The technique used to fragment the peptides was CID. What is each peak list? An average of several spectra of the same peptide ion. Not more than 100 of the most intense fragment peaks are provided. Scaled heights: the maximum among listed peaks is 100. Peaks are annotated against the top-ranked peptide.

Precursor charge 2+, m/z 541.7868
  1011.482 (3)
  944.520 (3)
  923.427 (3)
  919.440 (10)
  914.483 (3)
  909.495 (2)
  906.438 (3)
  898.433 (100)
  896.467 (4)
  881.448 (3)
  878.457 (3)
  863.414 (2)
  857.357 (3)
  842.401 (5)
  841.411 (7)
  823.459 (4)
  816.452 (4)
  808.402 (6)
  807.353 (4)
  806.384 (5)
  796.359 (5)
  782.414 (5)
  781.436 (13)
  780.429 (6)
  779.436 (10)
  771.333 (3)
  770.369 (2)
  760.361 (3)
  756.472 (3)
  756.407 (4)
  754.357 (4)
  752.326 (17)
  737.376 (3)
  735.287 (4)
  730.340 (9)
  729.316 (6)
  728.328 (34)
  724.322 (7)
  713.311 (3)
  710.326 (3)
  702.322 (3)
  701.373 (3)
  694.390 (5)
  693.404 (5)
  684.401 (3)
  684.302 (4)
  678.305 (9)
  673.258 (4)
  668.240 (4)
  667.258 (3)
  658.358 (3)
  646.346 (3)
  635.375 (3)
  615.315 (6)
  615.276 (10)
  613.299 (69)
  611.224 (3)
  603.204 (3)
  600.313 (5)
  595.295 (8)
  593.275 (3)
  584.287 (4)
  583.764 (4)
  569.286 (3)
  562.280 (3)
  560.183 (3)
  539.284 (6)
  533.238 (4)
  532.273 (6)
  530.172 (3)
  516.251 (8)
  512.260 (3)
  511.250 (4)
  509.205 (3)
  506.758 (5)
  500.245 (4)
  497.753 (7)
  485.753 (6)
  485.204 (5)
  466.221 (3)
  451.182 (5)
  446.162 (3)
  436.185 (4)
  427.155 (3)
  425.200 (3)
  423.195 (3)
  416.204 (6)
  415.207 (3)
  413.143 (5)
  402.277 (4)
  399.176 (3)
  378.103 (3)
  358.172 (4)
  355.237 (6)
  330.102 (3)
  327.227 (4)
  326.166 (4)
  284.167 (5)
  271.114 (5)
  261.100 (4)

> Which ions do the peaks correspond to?
y8 at 898.433; y5 at 613.299; y6 at 728.328; y4 at 516.251; y5-H2O at 595.295; y7 at 841.411; y9-NH3^2+ at 497.753; y2 at 284.167; y7 isotope at 842.401; internal LDP at 326.166; y3 at 415.207; y6-H2O at 710.326

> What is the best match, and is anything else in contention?
AIGLDPTMHK (confidence 99%)

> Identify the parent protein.
Protein SGT1 homolog (SGT1, A0A3L6DPG1), residues 63 to 72.